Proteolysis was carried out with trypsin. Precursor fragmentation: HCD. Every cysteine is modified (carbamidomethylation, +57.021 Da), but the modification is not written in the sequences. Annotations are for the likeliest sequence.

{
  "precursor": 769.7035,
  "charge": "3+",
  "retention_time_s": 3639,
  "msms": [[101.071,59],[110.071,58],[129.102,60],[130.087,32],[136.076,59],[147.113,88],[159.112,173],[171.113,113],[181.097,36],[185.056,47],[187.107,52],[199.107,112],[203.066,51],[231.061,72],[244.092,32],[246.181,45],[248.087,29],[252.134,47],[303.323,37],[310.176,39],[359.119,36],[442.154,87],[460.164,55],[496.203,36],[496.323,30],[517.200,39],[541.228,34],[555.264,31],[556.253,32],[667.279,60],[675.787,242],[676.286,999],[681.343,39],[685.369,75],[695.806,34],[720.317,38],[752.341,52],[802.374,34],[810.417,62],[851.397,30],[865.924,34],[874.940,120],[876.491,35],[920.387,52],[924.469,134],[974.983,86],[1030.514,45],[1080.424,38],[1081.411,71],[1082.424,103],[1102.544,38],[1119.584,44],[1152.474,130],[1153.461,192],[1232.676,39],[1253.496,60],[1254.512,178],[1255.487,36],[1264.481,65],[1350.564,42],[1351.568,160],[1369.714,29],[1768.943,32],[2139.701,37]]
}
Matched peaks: y1 147.11, y2 246.18, y4 496.32, y8 876.49, y10 1119.58, y11 1232.68, y12 1369.71, y12^2+ 685.37, y14^2+ 810.42, y15^2+ 874.94, y16^2+ 924.47, y17^2+ 974.98, b2 231.06, b3 359.12, b4 460.16, y1-H2O 129.10, y1-NH3 130.09, y10-NH3 1102.54, y15-H2O^2+ 865.92, y18-NH3^2+ 1030.51, b4-H2O 442.15, b5-H2O 541.23, a2 203.07, internal-ESYH 517.20, Imm-Q 101.07, Imm-H 110.07, Imm-Y 136.08
Ranking:
- DDQTVESYHIQDGHSVHLVK, confident, 99%
Modifications: none
Formula: C99H151N29O35
Error: -1.8 ppm
Explained intensity: 30%
Stretches of unproven order: S7-Y8, Q11-D12, G13-V16, H17-L18